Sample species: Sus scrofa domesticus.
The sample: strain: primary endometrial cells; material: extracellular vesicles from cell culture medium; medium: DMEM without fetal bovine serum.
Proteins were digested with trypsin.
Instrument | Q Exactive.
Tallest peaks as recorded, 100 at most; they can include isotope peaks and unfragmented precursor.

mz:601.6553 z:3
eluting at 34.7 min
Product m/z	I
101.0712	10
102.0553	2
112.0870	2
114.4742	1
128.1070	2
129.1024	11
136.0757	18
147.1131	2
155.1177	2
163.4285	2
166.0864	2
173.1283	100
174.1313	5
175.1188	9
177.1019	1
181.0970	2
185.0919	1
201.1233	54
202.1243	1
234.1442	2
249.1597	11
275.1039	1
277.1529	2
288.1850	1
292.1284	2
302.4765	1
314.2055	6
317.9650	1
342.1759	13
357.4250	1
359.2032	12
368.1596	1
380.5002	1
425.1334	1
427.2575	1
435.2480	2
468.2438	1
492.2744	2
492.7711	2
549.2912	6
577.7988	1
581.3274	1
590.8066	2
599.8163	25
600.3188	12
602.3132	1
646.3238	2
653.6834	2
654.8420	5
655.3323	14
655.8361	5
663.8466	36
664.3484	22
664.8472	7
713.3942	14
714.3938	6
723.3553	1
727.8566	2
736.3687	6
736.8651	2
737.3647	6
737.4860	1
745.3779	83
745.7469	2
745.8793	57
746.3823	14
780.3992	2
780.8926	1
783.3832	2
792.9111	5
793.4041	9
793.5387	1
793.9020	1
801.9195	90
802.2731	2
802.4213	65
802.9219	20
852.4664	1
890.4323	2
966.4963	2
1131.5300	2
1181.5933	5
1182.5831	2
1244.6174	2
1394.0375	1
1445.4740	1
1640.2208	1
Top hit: TVIYQTNNRPTGVPSR [0.99]
Modifications: none; Molecular formula: C77H127N25O25; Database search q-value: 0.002
Marked peaks: 101.0712 [imm Q] | 112.0870 [imm R-NH3] | 136.0757 [imm Y] | 173.1283 [a2] | 174.1313 [a2 iso1] | 175.1188 [y1] | 185.0919 [internal-PS] | 201.1233 [b2] | 202.1243 [b2 iso1] | 249.1597 [internal-IY-CO] | 277.1529 [internal-IY] | 292.1284 [internal-YQ] | 314.2055 [b3] | 342.1759 [y3-NH3] | 359.2032 [y3] | 435.2480 [y8(2+)] | 492.2744 [y9(2+)] | 549.2912 [y10(2+)] | 590.8066 [y11-H2O(2+)] | 599.8163 [y11(2+)] | 600.3188 [y11(2+) iso1] | 654.8420 [y12-H2O(2+)] | 655.3323 [y12-NH3(2+)] | 655.8361 [y12-NH3(2+) iso1] | 663.8466 [y12(2+)] | 664.3484 [y12(2+) iso1] | 664.8472 [y12(2+) iso2] | 713.3942 [y7] | 714.3938 [y7 iso1] | 736.3687 [y13-H2O(2+)] | 736.8651 [y13-H2O(2+) iso1] | 745.3779 [y13(2+)] | 745.8793 [y13(2+) iso1] | 746.3823 [y13(2+) iso2] | 792.9111 [y14-H2O(2+)] | 793.4041 [y14-NH3(2+)] | 793.9020 [y14-NH3(2+) iso1] | 801.9195 [y14(2+)] | 802.4213 [y14(2+) iso1] | 802.9219 [y14(2+) iso2] | 852.4664 [y8-NH3] | 1181.5933 [y11-NH3]